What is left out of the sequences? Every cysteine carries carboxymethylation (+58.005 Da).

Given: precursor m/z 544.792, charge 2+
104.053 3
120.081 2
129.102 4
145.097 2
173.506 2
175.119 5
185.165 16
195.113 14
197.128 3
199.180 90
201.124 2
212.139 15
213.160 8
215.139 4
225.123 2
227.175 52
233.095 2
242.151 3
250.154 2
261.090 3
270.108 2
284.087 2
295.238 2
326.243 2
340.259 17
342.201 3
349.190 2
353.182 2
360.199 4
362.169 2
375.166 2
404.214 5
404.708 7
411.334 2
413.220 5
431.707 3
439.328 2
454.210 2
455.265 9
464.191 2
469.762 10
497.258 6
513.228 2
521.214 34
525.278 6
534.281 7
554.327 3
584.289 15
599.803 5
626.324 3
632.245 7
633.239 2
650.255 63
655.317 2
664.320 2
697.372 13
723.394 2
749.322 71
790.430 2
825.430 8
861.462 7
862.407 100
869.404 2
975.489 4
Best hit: LIIVEGCQR
Reliability: 0.99
Modifications: only the fixed ones; Elemental formula: C46H81N13O15S; Calculated monoisotopic mass: 1087.5696 Da; Intensity explained: 71%; Backbone bonds with an ion: 7 of 8; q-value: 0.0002; Observed mass: 1087.569 Da
Annotated peaks: 175.119 = y1 | 185.165 = int. IV-CO | 199.180 = a2 | 213.160 = int. IV | 227.175 = b2 | 326.243 = int. IIV | 340.259 = b3 | 342.201 = int. IVE | 375.166 = y6²⁺ | 411.334 = a4 | 431.707 = y7²⁺ | 439.328 = b4 | 464.191 = y3 | 521.214 = y4 | 632.245 = y5-H2O | 650.255 = y5 | 749.322 = y6 | 862.407 = y7 | 975.489 = y8

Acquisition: Sample from Sus scrofa. Recorded for this sample: material: vocal fold; treatment: decellularized. The protease used was trypsin. MS used: Orbitrap Fusion.